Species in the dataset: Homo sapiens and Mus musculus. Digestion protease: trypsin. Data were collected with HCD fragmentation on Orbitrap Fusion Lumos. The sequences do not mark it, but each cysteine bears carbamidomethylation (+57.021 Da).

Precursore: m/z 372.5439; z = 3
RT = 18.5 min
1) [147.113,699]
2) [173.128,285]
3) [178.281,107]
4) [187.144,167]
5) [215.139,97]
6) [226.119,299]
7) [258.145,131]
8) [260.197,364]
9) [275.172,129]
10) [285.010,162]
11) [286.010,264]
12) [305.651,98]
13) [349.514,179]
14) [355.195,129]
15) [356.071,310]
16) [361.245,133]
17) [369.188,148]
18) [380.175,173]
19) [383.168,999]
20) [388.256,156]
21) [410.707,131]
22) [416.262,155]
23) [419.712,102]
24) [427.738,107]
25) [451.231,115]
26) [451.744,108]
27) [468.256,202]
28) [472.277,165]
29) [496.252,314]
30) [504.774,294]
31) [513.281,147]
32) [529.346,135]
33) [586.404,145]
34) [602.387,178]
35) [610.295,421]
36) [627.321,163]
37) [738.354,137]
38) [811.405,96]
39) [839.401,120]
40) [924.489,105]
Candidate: QDRLNQTLK
Probability correct: 0.75
Could also be: QDRINQTIK [0.25]
Mass alone cannot separate the I and L versions.
Neutral mass: 1114.610 Da
Assigned peaks for the leading candidate:
1) [147.113,699] (y1)
2) [173.128,285] (?)
3) [178.281,107] (?)
4) [187.144,167] (TL-CO internal)
5) [215.139,97] (TL internal)
6) [226.119,299] (?)
7) [258.145,131] (?)
8) [260.197,364] (y2)
9) [275.172,129] (?)
10) [285.010,162] (?)
11) [286.010,264] (?)
12) [305.651,98] (b5-NH3++)
13) [349.514,179] (?)
14) [355.195,129] (?)
15) [356.071,310] (?)
16) [361.245,133] (y3)
17) [369.188,148] (b6-H2O++)
18) [380.175,173] (?)
19) [383.168,999] (b3-NH3)
20) [388.256,156] (?)
21) [410.707,131] (?)
22) [416.262,155] (?)
23) [419.712,102] (b7-H2O++)
24) [427.738,107] (?)
25) [451.231,115] (?)
26) [451.744,108] (?)
27) [468.256,202] (?)
28) [472.277,165] (y4-NH3)
29) [496.252,314] (b4-NH3)
30) [504.774,294] (?)
31) [513.281,147] (b4)
32) [529.346,135] (?)
33) [586.404,145] (?)
34) [602.387,178] (?)
35) [610.295,421] (b5-NH3)
36) [627.321,163] (b5)
37) [738.354,137] (b6-NH3)
38) [811.405,96] (?)
39) [839.401,120] (b7-NH3)
40) [924.489,105] (?)